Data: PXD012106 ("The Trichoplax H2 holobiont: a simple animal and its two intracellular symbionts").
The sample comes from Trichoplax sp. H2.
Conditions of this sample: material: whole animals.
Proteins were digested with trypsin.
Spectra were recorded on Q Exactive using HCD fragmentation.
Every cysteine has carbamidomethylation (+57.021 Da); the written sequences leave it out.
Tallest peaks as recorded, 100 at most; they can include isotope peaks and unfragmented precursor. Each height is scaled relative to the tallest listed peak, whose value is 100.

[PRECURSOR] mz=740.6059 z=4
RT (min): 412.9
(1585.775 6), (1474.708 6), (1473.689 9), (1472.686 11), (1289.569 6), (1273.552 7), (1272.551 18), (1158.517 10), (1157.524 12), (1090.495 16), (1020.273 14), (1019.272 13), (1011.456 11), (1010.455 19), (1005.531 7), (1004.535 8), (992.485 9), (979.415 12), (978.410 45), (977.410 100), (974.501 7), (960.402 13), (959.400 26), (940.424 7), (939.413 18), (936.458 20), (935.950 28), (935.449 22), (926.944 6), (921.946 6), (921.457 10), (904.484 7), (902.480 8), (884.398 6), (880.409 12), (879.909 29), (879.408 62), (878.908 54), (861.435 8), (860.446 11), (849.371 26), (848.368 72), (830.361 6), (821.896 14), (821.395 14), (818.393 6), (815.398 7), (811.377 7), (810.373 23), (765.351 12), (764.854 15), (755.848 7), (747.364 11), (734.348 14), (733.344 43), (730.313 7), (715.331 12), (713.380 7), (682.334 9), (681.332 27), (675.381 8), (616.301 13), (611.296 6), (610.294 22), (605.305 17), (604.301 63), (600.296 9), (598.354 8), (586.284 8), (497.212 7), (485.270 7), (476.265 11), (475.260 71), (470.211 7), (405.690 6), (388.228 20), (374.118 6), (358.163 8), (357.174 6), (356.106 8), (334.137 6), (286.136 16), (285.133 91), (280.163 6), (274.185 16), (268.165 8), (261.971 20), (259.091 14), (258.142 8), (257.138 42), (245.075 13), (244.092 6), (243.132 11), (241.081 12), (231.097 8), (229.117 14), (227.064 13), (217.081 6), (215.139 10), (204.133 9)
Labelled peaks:
- y2+ +VR, 274.185
- y3+ +N, 388.228
- y4+ +S, 475.260
- y5+ +E, 604.301
- y6+ +E, 733.344
- y7+ +D, 848.368
- y8+ +E, 977.410
- y9+ +I, 1090.495
- b2+ +HF, 285.133
- b4+ +PD, 497.212
- b5+ +L, 610.294
- b6+ +A, 681.332
- b7+ +E, 810.373
- b7++, 405.690
- b8+ +E, 939.413
- b8++, 470.211
- b9+ +A, 1010.455
- b10+ +F, 1157.524
- b11+ +D, 1272.551
- b13++ +KQ, 764.854
- b14++ +I, 821.395
- b15++ +D, 878.908
- b16++ +L, 935.449
- y6-H2O+, 715.331
- y7-H2O+, 830.361
- y8-H2O+, 959.400
- b13-H2O++, 755.848
- b16-NH3++, 926.944
- a2+, 257.138
- internal-IE-CO, 215.139
- internal-ES, 217.081
- internal-ED-H2O, 227.064
- internal-DL, 229.117
- internal-EE-CO, 231.097
- internal-EE-H2O, 241.081
- internal-IE, 243.132
- internal-ED, 245.075
- internal-EE, 259.091
- internal-AFD, 334.137
- internal-EDE-H2O, 356.106
- internal-QID, 357.174
- internal-EDE, 374.118
- internal-DKQI, 485.270
- a2+ isotope, 258.142
- b2+ isotope, 286.136
- y4+ isotope, 476.265
- y5+ isotope, 605.305
- b5+ isotope, 611.296
- b6+ isotope, 682.334
- y6+ isotope, 734.348
- b13++ isotope, 765.351
- b7+ isotope, 811.377
- b14++ isotope, 821.896
- y7+ isotope, 849.371
- b15++ isotope, 879.408
- b15++ 2nd isotope, 879.909
- b15++ 3rd isotope, 880.409
- b16++ isotope, 935.950
- b16++ 2nd isotope, 936.458
- b8+ isotope, 940.424
- y8-H2O+ isotope, 960.402
- y8+ isotope, 978.410
- y8+ 2nd isotope, 979.415
- b9+ isotope, 1011.456
- b11+ isotope, 1273.552
Call: HFPDLAEEAFDKQIDLIEDEESNVR (99%)
Modifications: none
Formula: C129H195N33O47
Calculated mass: 2958.3883 Da
Precursor error: +2.1 ppm
Bond coverage: 20 of 24
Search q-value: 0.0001
From protein: Apoptosis inhibitor 5 (TRIADDRAFT_62351, B3SDJ2)
Measured neutral mass: 2958.394 Da
Order not shown by the fragments: H1-F2, P3-D4, K12-Q13, V24-R25